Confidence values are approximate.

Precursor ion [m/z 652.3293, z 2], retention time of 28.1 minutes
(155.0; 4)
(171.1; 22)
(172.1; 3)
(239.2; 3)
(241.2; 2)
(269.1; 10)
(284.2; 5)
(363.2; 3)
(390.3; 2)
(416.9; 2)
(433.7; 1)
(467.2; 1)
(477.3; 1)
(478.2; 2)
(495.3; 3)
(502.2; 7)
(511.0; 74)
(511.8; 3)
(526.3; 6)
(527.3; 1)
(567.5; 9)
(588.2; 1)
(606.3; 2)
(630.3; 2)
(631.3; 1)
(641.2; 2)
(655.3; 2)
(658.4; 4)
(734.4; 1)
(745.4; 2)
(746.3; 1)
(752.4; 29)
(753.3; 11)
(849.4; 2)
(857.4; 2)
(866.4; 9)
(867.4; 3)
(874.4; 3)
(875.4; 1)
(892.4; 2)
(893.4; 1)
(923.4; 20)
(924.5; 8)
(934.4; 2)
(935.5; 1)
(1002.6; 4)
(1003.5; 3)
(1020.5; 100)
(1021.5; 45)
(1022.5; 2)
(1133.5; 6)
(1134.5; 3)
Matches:
1. AVIPGNPEYSEK: 0.99
Calculated monoisotopic mass: 1302.6456 Da
Mass error: -1.2 ppm
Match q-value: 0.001
Observed mass: 1302.644 Da
Peak annotations:
m/z 526.3: y4
m/z 655.3: y5 +E
m/z 752.4: y6 +P
m/z 866.4: y7 +N
m/z 923.4: y8 +G
m/z 1020.5: y9 +P
m/z 511.0: y9++
m/z 1133.5: y10 +I
m/z 567.5: y10++
m/z 171.1: b2 +AV
m/z 284.2: b3 +I
m/z 1002.6: y9-H2O
m/z 527.3: y4 isotope
m/z 753.3: y6 isotope
m/z 867.4: y7 isotope
m/z 1021.5: y9 isotope
m/z 1134.5: y10 isotope

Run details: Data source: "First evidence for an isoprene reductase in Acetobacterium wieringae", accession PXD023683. Sample conditions: organism: enrichment culture (Acetobacterium wieringae and Comamonas sp.); material: cells; medium: H2/bicarbonate minimal medium; treatment: isoprene; time: 10 days. Cleavage enzyme: trypsin. Fragmentation was carried out by HCD, with Orbitrap Fusion Lumos as the instrument. Fragment masses are of low resolution, good to about 0.5 m/z.